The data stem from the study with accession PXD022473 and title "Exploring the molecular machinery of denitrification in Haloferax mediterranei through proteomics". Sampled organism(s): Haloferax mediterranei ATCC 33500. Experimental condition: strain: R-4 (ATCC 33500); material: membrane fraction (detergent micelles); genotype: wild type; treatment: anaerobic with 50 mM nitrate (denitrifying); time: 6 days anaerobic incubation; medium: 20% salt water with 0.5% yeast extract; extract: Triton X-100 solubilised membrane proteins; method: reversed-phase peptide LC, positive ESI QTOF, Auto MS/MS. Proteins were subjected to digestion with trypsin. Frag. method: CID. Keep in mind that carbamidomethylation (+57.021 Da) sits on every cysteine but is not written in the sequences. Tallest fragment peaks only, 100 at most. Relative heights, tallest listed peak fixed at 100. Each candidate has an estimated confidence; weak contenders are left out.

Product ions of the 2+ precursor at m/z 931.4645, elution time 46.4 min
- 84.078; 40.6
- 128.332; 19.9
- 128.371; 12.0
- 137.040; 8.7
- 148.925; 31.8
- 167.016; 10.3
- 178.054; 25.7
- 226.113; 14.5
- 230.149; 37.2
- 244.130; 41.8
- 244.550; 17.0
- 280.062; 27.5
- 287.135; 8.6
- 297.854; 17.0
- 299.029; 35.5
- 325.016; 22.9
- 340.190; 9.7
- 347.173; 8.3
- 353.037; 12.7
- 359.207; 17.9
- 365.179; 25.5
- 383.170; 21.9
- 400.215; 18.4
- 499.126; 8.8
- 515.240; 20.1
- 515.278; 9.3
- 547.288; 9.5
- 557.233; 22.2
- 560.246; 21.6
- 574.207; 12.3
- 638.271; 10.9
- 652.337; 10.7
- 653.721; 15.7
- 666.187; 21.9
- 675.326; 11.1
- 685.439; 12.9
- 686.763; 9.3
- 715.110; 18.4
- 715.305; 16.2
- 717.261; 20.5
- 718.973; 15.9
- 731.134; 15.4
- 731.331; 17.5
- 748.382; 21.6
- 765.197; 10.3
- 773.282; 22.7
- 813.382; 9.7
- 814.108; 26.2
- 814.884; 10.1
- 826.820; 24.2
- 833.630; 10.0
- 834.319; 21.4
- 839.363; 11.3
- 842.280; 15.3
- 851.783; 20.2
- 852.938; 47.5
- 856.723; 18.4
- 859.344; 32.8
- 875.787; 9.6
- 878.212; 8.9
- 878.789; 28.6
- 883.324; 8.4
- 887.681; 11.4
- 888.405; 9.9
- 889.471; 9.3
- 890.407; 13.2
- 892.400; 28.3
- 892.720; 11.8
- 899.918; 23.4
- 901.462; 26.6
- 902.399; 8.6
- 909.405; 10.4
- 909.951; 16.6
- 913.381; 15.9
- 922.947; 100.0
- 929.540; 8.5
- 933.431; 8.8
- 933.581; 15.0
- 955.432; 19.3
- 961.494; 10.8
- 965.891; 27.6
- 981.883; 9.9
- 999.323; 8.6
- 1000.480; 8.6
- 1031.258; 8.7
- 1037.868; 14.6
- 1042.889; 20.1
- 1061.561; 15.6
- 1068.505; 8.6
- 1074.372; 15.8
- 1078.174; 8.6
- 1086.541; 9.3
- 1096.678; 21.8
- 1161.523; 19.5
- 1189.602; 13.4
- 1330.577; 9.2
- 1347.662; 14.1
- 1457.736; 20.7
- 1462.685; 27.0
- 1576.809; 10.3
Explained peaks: 230.149 [y(2)-18], 287.135 [b(2)], 400.215 [b(3)], 515.240 [b(4)], 547.288 [y(6)], 889.471 [y(10)], 902.399 [b(8)], 922.947 [prec-17^2], 955.432 [b(9)-18], 1061.561 [y(12)], 1068.505 [b(10)-18], 1086.541 [b(10)], 1189.602 [y(13)], 1347.662 [y(15)], 1462.685 [y(16)]
Ranking:
1. DK[Carbamyl]LDSAQTAISAAGGANTK (confidence 0.25)
2. [Carbamyl]-DKLDSAQTAISAAGGANTK (confidence 0.10)
The site of the modification is ambiguous.
Neutral mass: 1860.914 Da